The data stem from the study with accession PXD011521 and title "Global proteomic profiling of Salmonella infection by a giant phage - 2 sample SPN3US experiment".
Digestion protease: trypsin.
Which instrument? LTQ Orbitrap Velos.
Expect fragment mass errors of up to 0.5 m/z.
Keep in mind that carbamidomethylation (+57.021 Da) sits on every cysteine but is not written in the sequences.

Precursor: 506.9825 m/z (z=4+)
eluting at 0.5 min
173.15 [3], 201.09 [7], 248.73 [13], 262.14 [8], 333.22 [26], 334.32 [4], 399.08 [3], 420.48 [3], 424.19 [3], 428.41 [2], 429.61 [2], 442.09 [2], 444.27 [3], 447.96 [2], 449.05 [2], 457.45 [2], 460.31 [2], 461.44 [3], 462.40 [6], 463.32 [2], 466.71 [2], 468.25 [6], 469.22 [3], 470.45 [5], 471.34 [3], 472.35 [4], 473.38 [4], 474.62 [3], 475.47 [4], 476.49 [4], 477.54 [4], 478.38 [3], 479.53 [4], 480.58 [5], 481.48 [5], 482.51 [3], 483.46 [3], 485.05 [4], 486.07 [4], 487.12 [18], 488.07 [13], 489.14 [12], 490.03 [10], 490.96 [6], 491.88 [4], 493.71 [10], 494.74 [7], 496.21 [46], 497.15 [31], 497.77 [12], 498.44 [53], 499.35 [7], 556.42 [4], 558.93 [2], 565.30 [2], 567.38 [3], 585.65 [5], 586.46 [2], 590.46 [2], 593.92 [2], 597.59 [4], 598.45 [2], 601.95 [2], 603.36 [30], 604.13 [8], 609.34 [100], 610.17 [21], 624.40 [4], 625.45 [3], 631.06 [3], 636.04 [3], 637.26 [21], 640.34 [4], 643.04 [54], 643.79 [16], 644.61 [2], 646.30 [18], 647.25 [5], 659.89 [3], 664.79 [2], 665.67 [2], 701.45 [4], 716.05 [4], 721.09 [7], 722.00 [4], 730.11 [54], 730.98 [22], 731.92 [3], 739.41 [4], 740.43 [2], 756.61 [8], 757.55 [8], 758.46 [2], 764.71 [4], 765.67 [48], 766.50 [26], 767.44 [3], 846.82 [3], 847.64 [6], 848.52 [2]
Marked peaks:
mz,ion
262.14,y2 +SR
333.22,y3 +A
609.34,y17+++
643.04,y18+++ +T
201.09,b2 +VT
730.11,b14++
487.12,b14+++
248.73,b5++ or y4++
496.21,y4 or b5
765.67,y14++ or b15++
Top candidate: VTASHTTAMHSYNGAYASR [99%]
Elemental formula: C85H129N27O29S
Matched intensity: 39%
Bonds covered: 5 of 18
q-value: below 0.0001